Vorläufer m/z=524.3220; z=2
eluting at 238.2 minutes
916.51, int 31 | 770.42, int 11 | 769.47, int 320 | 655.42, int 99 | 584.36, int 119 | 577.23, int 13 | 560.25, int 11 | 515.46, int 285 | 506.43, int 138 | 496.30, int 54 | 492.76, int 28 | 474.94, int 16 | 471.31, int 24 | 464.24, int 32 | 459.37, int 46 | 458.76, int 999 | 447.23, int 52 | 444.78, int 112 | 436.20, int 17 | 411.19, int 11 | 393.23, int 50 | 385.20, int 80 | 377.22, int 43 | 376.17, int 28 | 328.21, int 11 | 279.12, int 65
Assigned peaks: 279.12 = y(2) +FL, 393.23 = y(3) +N, 464.24 = y(4) +A, 471.31 = b(3) +(+229.16)-GAL, 584.36 = b(4) +L, 655.42 = b(5) +A, 769.47 = b(6) +N, 916.51 = b(7) +F, 376.17 = y(3)-NH3, 447.23 = y(4)-NH3, 560.25 = y(5)-NH3, 515.46 = precursor-H2O(2+), 770.42 = b(6) 13C
Peptide call: (+229.16)-GALLANFL, probability 99%
Elemental formula: C47[13C]4H83N10[15N]O12
Precursor error: -3.1 ppm
Explained intensity: 42%
Cleavages seen: 5 of 7
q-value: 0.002
Specificity: one end was not made by the enzyme
Order not shown by the fragments: G1-L3

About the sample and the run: Organism of origin: Rattus norvegicus. Sample conditions: strain: Han Wistar (RjHan:WI); time: 12 weeks on diet; diet: CDAA and CSAA animals mixed in one TMT plex. Digestion protease: trypsin. MS/MS on Orbitrap Fusion Lumos, fragmentation by CID. MS2 resolution: low (0.5 m/z tolerance).